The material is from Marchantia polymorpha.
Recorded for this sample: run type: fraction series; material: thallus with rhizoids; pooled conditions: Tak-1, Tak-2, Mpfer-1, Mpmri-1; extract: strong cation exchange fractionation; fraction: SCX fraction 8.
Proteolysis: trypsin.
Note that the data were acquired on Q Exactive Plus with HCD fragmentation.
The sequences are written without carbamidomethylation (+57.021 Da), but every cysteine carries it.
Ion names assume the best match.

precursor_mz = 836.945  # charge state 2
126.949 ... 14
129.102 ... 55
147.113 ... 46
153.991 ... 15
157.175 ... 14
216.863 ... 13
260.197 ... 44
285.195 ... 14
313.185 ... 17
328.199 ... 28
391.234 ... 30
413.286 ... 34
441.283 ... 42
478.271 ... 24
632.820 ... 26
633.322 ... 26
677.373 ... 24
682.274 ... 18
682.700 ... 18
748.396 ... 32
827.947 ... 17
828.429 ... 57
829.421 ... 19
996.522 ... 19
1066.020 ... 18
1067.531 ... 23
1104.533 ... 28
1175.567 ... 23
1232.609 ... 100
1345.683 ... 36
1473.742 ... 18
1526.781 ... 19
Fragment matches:
y1	147.113
y2	260.197
y3	391.234
y4	478.271
y6	677.373
y7	748.396
y10	1104.533
y11	1175.567
y12	1232.609
y13	1345.683
y15	1473.742
b4	328.199
b5	441.283
b11	996.522
b16	1526.781
y1-H2O	129.102
b14-H2O++	632.820
b14-NH3++	633.322
a5	413.286
p-H2O++	827.947
p-NH3++	828.429
internal-AGAI	313.185
Candidates:
1) KAGAIGANNQAAQSMLK (confidence 0.99)
Mods: none
Theoretical neutral mass: 1671.8726 Da
Matched intensity: 82%
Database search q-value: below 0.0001
Organism: Marchantia polymorpha